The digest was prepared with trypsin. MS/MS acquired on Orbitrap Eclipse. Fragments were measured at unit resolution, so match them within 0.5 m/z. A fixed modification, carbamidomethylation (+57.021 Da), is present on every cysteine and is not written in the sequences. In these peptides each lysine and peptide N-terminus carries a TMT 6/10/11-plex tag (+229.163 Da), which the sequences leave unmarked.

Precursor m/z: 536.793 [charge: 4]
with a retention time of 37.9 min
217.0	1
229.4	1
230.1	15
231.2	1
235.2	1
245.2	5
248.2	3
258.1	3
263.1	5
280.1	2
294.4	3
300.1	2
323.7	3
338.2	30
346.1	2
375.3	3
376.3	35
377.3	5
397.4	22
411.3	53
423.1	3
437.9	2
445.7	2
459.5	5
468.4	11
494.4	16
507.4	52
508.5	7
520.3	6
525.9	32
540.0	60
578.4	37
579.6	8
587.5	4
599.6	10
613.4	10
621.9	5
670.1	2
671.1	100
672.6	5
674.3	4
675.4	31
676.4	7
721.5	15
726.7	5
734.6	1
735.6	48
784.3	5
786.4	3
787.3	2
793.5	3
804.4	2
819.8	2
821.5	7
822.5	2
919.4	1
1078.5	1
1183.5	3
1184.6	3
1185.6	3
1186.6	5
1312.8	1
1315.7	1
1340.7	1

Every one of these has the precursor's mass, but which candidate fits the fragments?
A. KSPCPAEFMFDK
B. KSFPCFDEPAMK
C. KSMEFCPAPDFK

KSFPCFDEPAMK, listed as B.

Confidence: near certain
Matched peaks: 294.4 -> b1++; 338.2 -> y4++ or b2++; 376.3 -> y1; 377.3 -> y1 M+1; 411.3 -> b3++; 507.4 -> y2; 508.5 -> y2 M+1; 540.0 -> b5++; 578.4 -> y3; 579.6 -> y3 M+1; 587.5 -> b1; 613.4 -> b6++; 671.1 -> b7++; 675.4 -> y4; 676.4 -> y4 M+1; 735.6 -> b8++; 786.4 -> y5-H2O; 787.3 -> y5-H2O M+1; 793.5 -> a3; 821.5 -> b3; 822.5 -> b3 M+1; 919.4 -> y6; 1340.7 -> b7